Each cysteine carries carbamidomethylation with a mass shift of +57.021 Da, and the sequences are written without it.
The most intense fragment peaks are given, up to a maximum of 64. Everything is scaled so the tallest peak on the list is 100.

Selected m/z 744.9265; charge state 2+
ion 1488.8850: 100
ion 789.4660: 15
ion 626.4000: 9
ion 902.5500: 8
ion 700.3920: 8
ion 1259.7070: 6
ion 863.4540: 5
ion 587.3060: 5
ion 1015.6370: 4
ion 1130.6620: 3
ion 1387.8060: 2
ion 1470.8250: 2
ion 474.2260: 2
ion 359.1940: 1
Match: TKEDLIYPVVVGR
Confidence in the match: high, 99%
Could also be: none close
Mass error: +2.5 ppm | Backbone bonds with an ion: 7 of 12 | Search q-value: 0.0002 | Neutral mass: 1487.838 Da
Peak assignments: {"y6": 626.40, "y7": 789.47, "y8": 902.55, "y9": 1015.64, "y10": 1130.66, "y11": 1259.71, "y12": 1387.81, "b3": 359.19, "b4": 474.23, "b5": 587.31, "b6": 700.39, "b7": 863.45}

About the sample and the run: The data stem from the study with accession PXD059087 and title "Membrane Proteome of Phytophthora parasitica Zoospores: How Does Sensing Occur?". The sample analysed here came from Phytophthora nicotianae. Experimental condition: material: zoospore flagella membrane fraction; time: zoospore stage; medium: V8 liquid medium, then 2% water agar for 7 days, zoospores released in water; extract: membrane-enriched (Mem-PER), SDS-PAGE gel band in-gel tryptic digest. The protease here was trypsin. The instrument used was timsTOF Pro.